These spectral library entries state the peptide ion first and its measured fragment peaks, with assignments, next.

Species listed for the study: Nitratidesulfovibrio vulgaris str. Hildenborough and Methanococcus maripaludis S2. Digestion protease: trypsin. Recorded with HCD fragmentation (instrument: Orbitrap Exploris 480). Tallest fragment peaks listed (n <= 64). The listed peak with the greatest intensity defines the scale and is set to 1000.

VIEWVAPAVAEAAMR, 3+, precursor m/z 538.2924
102.055, 82 (imm(E))
120.081, 80
129.102, 74
141.103, 75 (int AP-CO)
143.118, 64 (int VA-CO)
159.092, 74 (imm(W))
169.098, 171 (int AP)
171.113, 62 (int VA)
173.092, 87 (int AE-CO)
175.119, 187 (y1)
185.166, 395 (a2)
201.088, 128 (int AE)
213.161, 187 (b2)
225.196, 55
240.134, 41 (int APA)
253.191, 47
258.160, 50 (int WV-CO)
268.166, 76 (int VAP)
286.155, 45 (int WV)
288.135, 47 (int EW-CO)
289.135, 56 (y2-NH3)
298.120, 47 (int EW-H2O)
306.159, 63 (y2)
316.130, 110 (int EW)
339.204, 75 (int VAPA)
342.204, 124 (b3)
349.696, 62
357.192, 45 (int WVA)
377.197, 217 (y3)
397.189, 98 (int EWV-H2O)
415.197, 112 (int EWV)
429.213, 45 (int IEW)
430.279, 63
430.720, 38
448.236, 566 (y4)
458.241, 221 (y9++)
468.232, 58
486.235, 73 (int EWVA)
500.281, 54
528.283, 199 (b4)
558.341, 100
559.262, 58 (y5-H2O)
577.279, 643 (y5)
585.304, 74
599.320, 136
600.312, 59
627.353, 204 (b5)
638.336, 44
648.316, 1000 (y6)
654.327, 52
671.415, 61
694.874, 51
698.391, 284 (b6)
747.384, 323 (y7)
753.392, 41
784.498, 42
795.439, 39 (b7)
818.424, 195 (y8)
866.484, 164 (b8)
867.472, 50
912.565, 46
915.476, 445 (y9)
986.512, 140 (y10)
1085.575, 58 (y11)
Posterior probability: 99%